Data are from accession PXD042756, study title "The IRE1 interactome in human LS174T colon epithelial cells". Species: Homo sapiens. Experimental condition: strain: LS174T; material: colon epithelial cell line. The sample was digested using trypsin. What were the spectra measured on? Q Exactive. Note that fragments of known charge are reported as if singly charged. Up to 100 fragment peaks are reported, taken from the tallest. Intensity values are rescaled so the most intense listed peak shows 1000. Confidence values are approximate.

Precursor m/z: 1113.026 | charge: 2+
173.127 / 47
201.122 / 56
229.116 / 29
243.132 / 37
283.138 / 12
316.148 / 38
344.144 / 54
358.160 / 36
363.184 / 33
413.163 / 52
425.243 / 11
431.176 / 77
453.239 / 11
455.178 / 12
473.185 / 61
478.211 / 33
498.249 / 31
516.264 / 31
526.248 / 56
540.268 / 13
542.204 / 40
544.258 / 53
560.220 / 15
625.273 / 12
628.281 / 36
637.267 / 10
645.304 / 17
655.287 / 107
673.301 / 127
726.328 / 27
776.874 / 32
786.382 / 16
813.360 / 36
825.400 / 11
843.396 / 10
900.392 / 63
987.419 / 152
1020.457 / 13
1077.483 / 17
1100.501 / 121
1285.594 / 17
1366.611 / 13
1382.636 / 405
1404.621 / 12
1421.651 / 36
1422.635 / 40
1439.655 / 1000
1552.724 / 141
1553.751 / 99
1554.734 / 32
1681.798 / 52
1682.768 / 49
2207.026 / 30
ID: SLDDLEIGPGQLSSSTFDSEK [99%]
Modifications: none | Chemical formula: C94H149N23O39 | Explained intensity: 88% | Cleavages seen: 16 of 20 | Protein: LIM domain and actin-binding protein 1 (LIMA1, Q9UHB6) | Position in protein: 230-250
Annotated peaks: 173.127 is a2, 201.122 is b2, 229.116 is int. LD, 243.132 is int. LE, 283.138 is int. PGQ, 316.148 is b3, 344.144 is int. LDD, 358.160 is int. DLE, 363.184 is y3, 413.163 is b4-18, 431.176 is b4, 473.185 is int. DDLE, 478.211 is y4, 516.264 is a5, 526.248 is b5-18, 544.258 is b5, 625.273 is y5, 645.304 is a6, 655.287 is b6-18, 673.301 is b6, 726.328 is y6, 776.874 is y15^2, 786.382 is b7, 813.360 is y7, 825.400 is b8-18, 843.396 is b8, 900.392 is y8, 987.419 is y9, 1100.501 is y10, 1285.594 is y12, 1382.636 is y13, 1421.651 is y14-18, 1422.635 is y14-17, 1439.655 is y14, 1552.724 is y15, 1681.798 is y16